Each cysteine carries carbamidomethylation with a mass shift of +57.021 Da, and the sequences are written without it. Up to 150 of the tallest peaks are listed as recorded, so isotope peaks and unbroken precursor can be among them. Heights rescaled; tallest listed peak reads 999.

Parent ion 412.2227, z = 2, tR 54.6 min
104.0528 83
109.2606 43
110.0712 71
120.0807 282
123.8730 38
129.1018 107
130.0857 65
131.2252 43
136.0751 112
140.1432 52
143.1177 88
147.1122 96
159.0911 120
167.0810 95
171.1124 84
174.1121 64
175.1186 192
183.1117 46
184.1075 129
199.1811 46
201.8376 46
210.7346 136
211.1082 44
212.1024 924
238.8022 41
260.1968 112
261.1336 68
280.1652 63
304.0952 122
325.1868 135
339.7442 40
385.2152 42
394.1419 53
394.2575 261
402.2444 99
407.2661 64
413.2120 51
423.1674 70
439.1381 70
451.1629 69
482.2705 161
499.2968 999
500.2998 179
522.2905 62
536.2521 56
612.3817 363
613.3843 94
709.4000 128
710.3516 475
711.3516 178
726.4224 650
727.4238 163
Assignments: 104.0528 immonium M; 120.0807 immonium F; 129.1018 y1-H2O; 130.0857 y1-NH3; 143.1177 a2; 147.1122 y1; 171.1124 b2; 260.1968 y2; 407.2661 y3; 522.2905 y4; 710.3516 y6; 711.3516 y6 isotope
Candidate: LGMDFLK
Conf.: 0.99
Modifications: none; Theoretical neutral mass: 822.4310 Da; Explained intensity: 22%; Neutral mass: 822.431 Da

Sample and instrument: The sample was sourced from Actinia fragacea. Experimental condition: material: nematocysts; extract: SDT buffer protein extract, trypsin digest. The proteins underwent trypsin digestion. The data come from Q Exactive HF.